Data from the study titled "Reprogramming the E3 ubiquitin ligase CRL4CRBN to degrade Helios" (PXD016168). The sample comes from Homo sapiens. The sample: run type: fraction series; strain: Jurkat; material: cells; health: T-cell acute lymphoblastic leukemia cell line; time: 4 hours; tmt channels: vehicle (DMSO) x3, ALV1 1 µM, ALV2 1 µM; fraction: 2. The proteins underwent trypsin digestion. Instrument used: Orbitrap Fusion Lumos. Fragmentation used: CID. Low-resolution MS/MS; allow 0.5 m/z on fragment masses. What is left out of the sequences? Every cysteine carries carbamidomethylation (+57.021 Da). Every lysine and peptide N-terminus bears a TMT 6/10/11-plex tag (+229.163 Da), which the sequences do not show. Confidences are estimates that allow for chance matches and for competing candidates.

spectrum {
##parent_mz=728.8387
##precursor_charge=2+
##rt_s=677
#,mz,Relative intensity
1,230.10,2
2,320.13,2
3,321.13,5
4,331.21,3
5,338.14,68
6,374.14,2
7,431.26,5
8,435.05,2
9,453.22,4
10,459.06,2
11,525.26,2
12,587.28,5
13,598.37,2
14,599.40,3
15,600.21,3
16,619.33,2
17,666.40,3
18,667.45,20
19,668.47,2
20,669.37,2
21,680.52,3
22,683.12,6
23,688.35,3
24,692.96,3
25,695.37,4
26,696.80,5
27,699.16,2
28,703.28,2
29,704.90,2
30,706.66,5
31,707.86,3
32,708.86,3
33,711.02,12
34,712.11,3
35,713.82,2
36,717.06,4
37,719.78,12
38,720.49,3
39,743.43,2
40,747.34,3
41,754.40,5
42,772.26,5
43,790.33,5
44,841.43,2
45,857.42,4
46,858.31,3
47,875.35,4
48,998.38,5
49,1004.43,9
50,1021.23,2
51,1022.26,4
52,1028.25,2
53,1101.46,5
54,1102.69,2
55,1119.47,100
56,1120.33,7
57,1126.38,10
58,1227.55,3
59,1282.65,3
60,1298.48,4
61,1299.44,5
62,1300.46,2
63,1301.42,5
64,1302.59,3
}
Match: TGAGACQEDYR
Probability: 99%
Also possible: none
Elemental formula: C56[13C]4H94N17[15N]O22S
Monoisotopic mass: 1455.6615 Da
Matched intensity: 60%
Bonds covered: 8 of 10
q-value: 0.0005
Source protein: GTPase IMAP family member 5 (GIMAP5, Q96F15)
Residues: 233-243
Organism: Homo sapiens
Order not fixed by the main ion series: G2-A3, G4-A5
Labelled peaks: 338.14 y2, 453.22 y3, 998.38 y8, 1126.38 y10, 331.21 b1, 587.28 b5, 747.34 b6, 875.35 b7, 1004.43 b8, 1119.47 b9, 1282.65 b10, 320.13 y2-H2O, 321.13 y2-NH3, 857.42 b7-H2O, 1101.46 b9-H2O, 431.26 a3, 719.78 precursor-H2O++, 1120.33 b9 isotope